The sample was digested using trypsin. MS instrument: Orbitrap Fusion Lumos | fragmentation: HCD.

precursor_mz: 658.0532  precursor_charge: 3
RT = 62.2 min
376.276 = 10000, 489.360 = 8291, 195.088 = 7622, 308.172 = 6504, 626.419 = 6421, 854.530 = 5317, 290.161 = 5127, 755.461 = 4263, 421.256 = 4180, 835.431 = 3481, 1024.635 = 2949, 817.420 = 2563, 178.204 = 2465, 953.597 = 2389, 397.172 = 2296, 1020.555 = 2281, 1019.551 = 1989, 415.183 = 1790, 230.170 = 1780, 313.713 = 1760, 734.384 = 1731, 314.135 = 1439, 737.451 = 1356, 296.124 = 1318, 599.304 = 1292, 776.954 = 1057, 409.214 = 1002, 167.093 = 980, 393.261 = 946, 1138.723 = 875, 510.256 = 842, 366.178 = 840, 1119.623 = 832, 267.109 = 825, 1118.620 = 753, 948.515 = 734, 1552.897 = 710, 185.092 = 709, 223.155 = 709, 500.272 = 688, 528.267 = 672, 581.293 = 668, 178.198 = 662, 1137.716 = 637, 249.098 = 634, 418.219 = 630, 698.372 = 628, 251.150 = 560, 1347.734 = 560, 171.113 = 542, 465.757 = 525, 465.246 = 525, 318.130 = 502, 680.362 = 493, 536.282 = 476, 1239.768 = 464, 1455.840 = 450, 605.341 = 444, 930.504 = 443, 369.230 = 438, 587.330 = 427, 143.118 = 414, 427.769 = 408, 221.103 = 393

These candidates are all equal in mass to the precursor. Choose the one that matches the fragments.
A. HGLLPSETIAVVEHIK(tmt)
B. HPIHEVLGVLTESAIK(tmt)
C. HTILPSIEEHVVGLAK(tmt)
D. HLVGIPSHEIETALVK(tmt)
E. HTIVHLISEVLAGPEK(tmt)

HGLLPSETIAVVEHIK(tmt), choice A.

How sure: high
Matched peaks: int. GL-CO 143.118; a2 167.093; int. GL 171.113; int. PS 185.092; b2 195.088; int. HI-CO 223.155; cleaved tag 230.170; int. EH-H2O 249.098; int. HI 251.150; int. EH 267.109; b3-H2O 290.161; int. PSE-H2O 296.124; b3 308.172; y3++ 313.713; int. PSE 314.135; int. SET 318.130; int. VEH 366.178; y4-H2O++ 369.230; y1 376.276; a4 393.261; b8-H2O++ 409.214; int. PSET 415.183; b8++ 418.219; b4 421.256; y5++ 427.769; int. VVEH 465.246; b9-H2O++ 465.757; y2 489.360; int. PSETI 528.267; b6-H2O 587.330; int. PSETIA 599.304; b6 605.341; y3 626.419; b7 734.384; y4-H2O 737.451; y4 755.461; b8-H2O 817.420; b8 835.431; y5 854.530; b9-H2O 930.504; b9 948.515; y6 953.597; b10 1019.551; b10 isotope 1020.555; y7 1024.635; b11 1118.620; b11 isotope 1119.623; y8 1137.716; y8 isotope 1138.723